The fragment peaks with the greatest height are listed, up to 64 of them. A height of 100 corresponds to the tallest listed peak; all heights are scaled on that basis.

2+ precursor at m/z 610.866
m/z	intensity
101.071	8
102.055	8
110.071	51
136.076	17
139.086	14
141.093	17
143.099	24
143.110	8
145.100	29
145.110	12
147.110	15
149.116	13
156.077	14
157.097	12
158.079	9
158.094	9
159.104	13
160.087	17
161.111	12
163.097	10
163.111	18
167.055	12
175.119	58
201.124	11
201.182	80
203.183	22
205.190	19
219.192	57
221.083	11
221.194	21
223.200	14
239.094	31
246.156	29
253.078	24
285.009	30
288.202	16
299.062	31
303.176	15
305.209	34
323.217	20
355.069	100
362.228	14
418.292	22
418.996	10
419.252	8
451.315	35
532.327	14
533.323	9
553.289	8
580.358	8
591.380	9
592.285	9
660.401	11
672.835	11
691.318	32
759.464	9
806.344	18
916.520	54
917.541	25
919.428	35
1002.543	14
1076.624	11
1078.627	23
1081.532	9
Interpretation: [iTRAQ8plex]-GGIQVLSSR (confidence 0.90)
Modifications: an iTRAQ 8-plex tag on the N-terminus
Matched intensity: 9%
Species: Penaeus vannamei
Observed mass: 1219.717 Da
Order not shown by the fragments: I3-Q4, L6-S8
Annotation:
101.071	8	imm. Q
102.055	8	unknown
110.071	51	unknown
136.076	17	unknown
139.086	14	unknown
141.093	17	unknown
143.099	24	unknown
143.110	8	unknown
145.100	29	unknown
145.110	12	unknown
147.110	15	unknown
149.116	13	unknown
156.077	14	unknown
157.097	12	unknown
158.079	9	unknown
158.094	9	y1-17
159.104	13	unknown
160.087	17	unknown
161.111	12	unknown
163.097	10	unknown
163.111	18	unknown
167.055	12	unknown
175.119	58	y1
201.124	11	unknown
201.182	80	unknown
203.183	22	unknown
205.190	19	unknown
219.192	57	unknown
221.083	11	unknown
221.194	21	unknown
223.200	14	unknown
239.094	31	unknown
246.156	29	unknown
253.078	24	unknown
285.009	30	unknown
288.202	16	unknown
299.062	31	unknown
303.176	15	unknown
305.209	34	unknown
323.217	20	unknown
355.069	100	unknown
362.228	14	b1
418.292	22	unknown
418.996	10	unknown
419.252	8	b2
451.315	35	unknown
532.327	14	unknown
533.323	9	unknown
553.289	8	unknown
580.358	8	unknown
591.380	9	unknown
592.285	9	unknown
660.401	11	b4
672.835	11	unknown
691.318	32	unknown
759.464	9	b5
806.344	18	unknown
916.520	54	unknown
917.541	25	unknown
919.428	35	unknown
1002.543	14	unknown
1076.624	11	unknown
1078.627	23	unknown
1081.532	9	unknown

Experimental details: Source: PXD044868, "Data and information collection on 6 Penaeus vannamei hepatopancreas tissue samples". Origin (species): Penaeus vannamei. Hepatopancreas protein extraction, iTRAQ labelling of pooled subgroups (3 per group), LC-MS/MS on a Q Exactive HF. Proteolytic enzyme: trypsin. Instrument for these spectra: Q Exactive HF.